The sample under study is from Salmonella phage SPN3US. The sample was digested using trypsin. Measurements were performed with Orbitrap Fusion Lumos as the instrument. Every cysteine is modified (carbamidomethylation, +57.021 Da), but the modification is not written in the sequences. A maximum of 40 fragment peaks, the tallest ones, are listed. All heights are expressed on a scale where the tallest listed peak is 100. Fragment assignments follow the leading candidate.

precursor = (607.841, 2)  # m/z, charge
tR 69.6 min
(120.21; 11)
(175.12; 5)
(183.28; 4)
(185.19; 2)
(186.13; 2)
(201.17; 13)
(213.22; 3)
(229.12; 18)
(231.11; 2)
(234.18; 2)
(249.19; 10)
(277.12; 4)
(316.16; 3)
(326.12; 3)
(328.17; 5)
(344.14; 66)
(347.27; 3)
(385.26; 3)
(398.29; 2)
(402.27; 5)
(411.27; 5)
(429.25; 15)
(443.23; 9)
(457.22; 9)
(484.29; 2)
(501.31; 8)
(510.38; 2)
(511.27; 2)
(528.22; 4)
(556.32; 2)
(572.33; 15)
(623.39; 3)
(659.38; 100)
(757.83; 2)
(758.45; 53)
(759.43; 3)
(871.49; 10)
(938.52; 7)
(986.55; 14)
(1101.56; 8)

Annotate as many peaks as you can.
175.12	y1+
229.12	b2+
316.16	a3+
326.12	b3-H2O+
344.14	b3+
457.22	b4+
484.29	y4-NH3+
501.31	y4+
556.32	b5+
572.33	y5+
659.38	y6+
758.45	y7+
986.55	y9+
1101.56	y10+

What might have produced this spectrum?
LDDLVSAVNIR (99%)

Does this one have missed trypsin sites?
No missed cleavages.

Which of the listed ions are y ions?
y1, y4, y5, y6, y7, y9 and y10.